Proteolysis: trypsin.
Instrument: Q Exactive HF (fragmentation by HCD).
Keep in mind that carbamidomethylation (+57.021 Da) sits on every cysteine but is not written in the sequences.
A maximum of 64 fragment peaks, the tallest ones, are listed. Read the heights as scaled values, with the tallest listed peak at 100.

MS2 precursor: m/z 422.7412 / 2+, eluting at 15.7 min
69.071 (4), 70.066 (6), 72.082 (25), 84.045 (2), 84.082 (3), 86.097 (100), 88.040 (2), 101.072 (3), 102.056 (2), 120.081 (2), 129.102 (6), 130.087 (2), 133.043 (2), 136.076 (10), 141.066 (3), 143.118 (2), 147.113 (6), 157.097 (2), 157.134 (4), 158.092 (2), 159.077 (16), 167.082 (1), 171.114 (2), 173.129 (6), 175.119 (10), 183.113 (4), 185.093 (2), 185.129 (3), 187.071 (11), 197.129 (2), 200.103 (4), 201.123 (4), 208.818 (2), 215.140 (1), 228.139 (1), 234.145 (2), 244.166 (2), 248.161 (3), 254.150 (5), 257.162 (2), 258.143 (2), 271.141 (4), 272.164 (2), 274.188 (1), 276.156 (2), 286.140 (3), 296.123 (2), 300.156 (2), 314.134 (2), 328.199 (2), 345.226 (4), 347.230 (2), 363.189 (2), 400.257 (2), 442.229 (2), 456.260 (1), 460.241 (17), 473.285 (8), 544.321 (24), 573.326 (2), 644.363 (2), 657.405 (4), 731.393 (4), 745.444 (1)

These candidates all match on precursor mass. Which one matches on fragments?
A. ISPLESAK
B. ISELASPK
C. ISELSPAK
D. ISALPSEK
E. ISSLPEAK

Pick D, ISALPSEK. Ion types: b and y; matched: 4 for A, 5 for B, 4 for C, 9 for D and 4 for E.

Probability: 99%
Peak assignments: 70.07 [imm P], 84.05 [imm E-H2O], 84.08 [imm K-NH3], 86.10 [imm L/I], 102.06 [imm E], 129.10 [y1-H2O], 130.09 [y1-NH3], 141.07 [internal SA-H2O], 147.11 [y1], 157.10 [internal PS-CO], 157.13 [internal AL-CO], 159.08 [internal SA], 167.08 [internal PS-H2O], 173.13 [a2], 183.11 [b2-H2O], 185.09 [internal PS], 185.13 [internal AL], 201.12 [b2], 244.17 [a3], 254.15 [b3-H2O], 258.14 [y2-H2O], 272.16 [b3], 276.16 [y2], 296.12 [internal PSE-H2O], 314.13 [internal PSE], 363.19 [y3], 442.23 [y4-H2O], 460.24 [y4], 573.33 [y5], 644.36 [y6], 731.39 [y7]